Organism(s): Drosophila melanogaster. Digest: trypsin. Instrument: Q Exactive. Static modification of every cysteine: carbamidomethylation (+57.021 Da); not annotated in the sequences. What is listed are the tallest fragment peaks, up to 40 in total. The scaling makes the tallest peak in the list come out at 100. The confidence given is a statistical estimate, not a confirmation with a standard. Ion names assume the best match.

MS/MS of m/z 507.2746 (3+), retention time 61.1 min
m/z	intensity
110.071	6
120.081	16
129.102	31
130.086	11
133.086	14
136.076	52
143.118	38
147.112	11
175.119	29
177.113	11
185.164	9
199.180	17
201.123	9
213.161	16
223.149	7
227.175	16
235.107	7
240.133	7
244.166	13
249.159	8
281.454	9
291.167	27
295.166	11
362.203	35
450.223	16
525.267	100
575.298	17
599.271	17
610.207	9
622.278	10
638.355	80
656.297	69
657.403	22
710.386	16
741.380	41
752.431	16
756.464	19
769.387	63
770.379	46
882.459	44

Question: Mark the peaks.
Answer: y1+ +K 147.112, y3+ +GS 291.167, y4+ +A 362.203, y5+ +Y 525.267, y6+ +I 638.355, b5+ 599.271, b6+ +G 656.297, b7+ +L 769.387, b8+ +L 882.459, y1-H2O+ 129.102, y1-NH3+ 130.086, internal LL-CO 199.180, internal LL 227.175, internal YA 235.107, imm. Y 136.076

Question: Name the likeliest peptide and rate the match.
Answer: TERPN(deam)GLLIYAGSK [good, 95%]